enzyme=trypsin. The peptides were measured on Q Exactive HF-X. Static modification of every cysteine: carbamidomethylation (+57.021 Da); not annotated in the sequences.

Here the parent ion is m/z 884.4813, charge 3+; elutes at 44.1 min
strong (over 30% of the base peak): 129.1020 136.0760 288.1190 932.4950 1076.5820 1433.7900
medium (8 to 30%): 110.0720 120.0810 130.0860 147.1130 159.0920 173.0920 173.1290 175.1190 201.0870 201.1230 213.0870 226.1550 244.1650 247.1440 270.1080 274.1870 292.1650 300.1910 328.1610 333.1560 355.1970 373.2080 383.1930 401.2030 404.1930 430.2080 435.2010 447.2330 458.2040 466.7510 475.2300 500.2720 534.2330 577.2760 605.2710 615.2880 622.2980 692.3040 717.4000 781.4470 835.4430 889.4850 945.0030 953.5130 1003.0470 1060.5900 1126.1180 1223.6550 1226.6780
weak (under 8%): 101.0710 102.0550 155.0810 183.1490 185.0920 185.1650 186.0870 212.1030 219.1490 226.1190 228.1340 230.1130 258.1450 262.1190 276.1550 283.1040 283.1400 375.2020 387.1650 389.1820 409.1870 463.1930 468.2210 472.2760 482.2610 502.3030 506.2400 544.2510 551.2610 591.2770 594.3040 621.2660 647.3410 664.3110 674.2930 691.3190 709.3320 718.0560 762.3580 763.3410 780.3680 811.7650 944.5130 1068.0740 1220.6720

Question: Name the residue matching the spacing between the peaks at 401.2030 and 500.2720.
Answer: It works out to 99.0690, which fits valine (V) (residue mass 99.0684).

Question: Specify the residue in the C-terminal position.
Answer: Arginine, i.e. R.

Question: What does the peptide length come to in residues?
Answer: Length: 23 residues.

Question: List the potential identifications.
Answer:
1. AESLVFVQTDKPIYKPGQTVQFR: confident, 99%

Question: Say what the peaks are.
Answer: 101.0710: Imm-Q | 102.0550: Imm-E | 120.0810: Imm-F | 136.0760: Imm-Y | 155.0810: int. PG | 173.0920: a2 | 173.1290: int. SL-CO | 175.1190: y1 | 186.0870: int. GQ | 201.0870: b2 | 201.1230: int. SL | 212.1030: int. QT-H2O | 219.1490: int. VF-CO | 226.1550: int. KP | 228.1340: int. VQ | 230.1130: int. QT | 247.1440: int. VF | 270.1080: b3-H2O | 283.1400: int. PGQ | 288.1190: b3 | 292.1650: int. YK | 300.1910: int. SLV | 373.2080: a4 | 375.2020: int. FVQ | 383.1930: b4-H2O | 401.2030: b4 | 466.7510: y8^2+ | 472.2760: a5 | 482.2610: b5-H2O | 500.2720: b5 | 502.3030: int. KPIY | 647.3410: b6 | 717.4000: y12^2+ | 781.4470: y13^2+ | 835.4430: y7 | 889.4850: y15^2+ | 932.4950: y8 | 944.5130: y16-H2O^2+ | 945.0030: y16-NH3^2+ | 953.5130: y16^2+ | 1003.0470: y17^2+ | 1060.5900: y9 | 1068.0740: y18-NH3^2+ | 1076.5820: y18^2+ | 1126.1180: y19^2+ | 1223.6550: y10 | 1433.7900: y12

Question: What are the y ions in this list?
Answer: y1, y7, y8, y9, y10, y12, y13, y15, y16, y17, y18 and y19.

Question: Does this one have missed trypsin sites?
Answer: It has none.